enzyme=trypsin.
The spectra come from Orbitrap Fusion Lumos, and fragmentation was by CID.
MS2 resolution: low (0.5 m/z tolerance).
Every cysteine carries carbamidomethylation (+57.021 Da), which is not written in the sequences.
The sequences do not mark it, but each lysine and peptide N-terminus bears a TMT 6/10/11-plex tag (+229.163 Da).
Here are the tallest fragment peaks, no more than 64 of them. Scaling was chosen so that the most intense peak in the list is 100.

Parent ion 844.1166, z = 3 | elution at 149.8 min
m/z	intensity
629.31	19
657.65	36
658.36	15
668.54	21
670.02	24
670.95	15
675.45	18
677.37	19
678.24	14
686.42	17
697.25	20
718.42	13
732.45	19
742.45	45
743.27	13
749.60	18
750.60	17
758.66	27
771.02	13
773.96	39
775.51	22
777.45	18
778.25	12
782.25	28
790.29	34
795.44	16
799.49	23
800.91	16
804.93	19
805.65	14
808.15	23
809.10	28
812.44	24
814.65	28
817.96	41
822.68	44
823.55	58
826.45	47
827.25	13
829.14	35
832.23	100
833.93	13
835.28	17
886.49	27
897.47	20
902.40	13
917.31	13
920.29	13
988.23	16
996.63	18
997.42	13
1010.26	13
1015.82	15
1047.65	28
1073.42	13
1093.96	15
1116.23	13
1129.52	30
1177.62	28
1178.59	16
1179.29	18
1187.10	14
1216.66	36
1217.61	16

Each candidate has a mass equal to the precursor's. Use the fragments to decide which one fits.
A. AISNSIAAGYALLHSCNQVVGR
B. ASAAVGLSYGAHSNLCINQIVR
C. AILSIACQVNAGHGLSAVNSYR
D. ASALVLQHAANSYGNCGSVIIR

B
How many b and y ions does each candidate match? 8 for A, 15 for B, 3 for C and 7 for D.

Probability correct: 0.99
Peak assignments:
629.31 → y5
742.45 → y6
902.40 → y7
1129.52 → y9
1216.66 → y10
677.37 → y11++
822.68 → y14++
686.42 → b6
799.49 → b7
886.49 → b8
1177.62 → b11
657.65 → b12++
758.66 → b14++
743.27 → y6 M+1
1217.61 → y10 M+1